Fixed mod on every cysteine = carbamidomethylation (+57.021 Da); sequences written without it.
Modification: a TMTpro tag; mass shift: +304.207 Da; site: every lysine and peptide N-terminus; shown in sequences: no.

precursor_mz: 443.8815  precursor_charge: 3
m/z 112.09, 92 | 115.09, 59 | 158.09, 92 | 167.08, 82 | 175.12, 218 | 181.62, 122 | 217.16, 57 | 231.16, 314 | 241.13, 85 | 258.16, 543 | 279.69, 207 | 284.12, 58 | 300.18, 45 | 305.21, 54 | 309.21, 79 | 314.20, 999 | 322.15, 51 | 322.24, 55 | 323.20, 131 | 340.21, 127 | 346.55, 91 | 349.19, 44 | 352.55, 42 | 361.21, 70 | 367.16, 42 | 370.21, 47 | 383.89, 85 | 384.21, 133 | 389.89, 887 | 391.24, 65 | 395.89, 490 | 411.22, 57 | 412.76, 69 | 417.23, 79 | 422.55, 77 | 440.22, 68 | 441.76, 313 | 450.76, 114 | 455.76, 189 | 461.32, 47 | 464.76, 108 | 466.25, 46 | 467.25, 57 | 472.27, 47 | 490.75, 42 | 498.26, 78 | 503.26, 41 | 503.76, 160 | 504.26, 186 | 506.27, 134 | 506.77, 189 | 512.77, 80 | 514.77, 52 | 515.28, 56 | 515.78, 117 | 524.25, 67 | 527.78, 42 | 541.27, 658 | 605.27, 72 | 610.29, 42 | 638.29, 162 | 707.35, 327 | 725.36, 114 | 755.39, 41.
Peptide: RPS(+79.97)PGEM(+15.99)R
Estimated probability: 0.99
Modified residues: phosphorylation on S3 and oxidation on M7; Chemical formula: C45[13C]7H90N15[15N]2O19PS; Calculated monoisotopic mass: 1328.6233 Da; Mass error: -0.5 ppm; Share of listed intensity explained: 41%; Cleavages seen: 6 of 7; Order taken from the database: P4-G5
Labelled peaks: imm. R-NH3 (112.09), y1-NH3 (158.09), y1 (175.12), b1 2+ (231.16), y2-CH4SO (258.16), b2 2+ (279.69), internal-PGE (284.12), intact tag (305.21), b3-H3PO4 2+ (314.20), y2 (322.15), b5-H3PO4 2+ (391.24), p-H3PO4 3+ (411.22), p-CH4SO 3+ (422.55), b5 2+ (440.22), b6-H3PO4 2+ (455.76), b1 (461.32), y5-CH4SO (541.27), y5 (605.27)

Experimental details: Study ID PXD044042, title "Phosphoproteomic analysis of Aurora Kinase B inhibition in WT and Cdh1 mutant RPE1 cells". The sample was obtained from Homo sapiens. Protease used: trypsin. These are HCD spectra acquired on Orbitrap Eclipse.